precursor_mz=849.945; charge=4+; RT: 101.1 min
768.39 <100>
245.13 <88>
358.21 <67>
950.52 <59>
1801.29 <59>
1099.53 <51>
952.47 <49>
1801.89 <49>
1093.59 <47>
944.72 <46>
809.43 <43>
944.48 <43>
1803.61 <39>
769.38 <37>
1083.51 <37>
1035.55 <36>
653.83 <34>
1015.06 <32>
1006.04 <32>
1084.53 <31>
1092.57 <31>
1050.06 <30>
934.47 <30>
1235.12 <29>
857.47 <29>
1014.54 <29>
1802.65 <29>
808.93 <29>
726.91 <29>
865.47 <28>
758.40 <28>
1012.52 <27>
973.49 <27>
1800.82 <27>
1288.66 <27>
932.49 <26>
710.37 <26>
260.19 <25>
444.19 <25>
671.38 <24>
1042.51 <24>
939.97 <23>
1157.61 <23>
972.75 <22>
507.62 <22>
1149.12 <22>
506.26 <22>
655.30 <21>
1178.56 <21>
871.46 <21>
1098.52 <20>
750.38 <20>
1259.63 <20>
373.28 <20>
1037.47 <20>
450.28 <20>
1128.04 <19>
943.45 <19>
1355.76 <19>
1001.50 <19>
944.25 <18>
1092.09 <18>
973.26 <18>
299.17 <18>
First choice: KYSEFLPSMQSAQGLITQVDKLSEDIDLLK [very likely, 90%]
Elemental formula: C151H246N36O50S | Calculated mass: 3395.7534 Da | Explained intensity: 34% | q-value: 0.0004 | Protein's organism: Homo sapiens | Precursor neutral mass: 3395.751 Da
Ions assigned: {"y2": 260.19, "int QGL": 299.17, "y3": 373.28, "int PSMQ": 444.19, "b5": 655.30, "b6-H2O": 750.38, "b6": 768.39, "y14 2+": 808.93, "y14 2+ M+1": 809.43, "y15 2+": 865.47, "y8": 932.49, "b8-H2O": 934.47, "y17 2+": 950.52, "b8": 952.47, "y18-NH3 2+": 1006.04, "y19 2+": 1050.06, "b9": 1083.51, "y20 2+": 1093.59, "y21-NH3 2+": 1149.12, "y21 2+": 1157.61}

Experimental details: The sample was prepared from Homo sapiens. Sample details: strain: HEK293; material: cell lysate; extract: GFP-Trap affinity pull-down. Protease for the digest: trypsin. Fragment spectra were generated by HCD and measured on Q Exactive HF-X.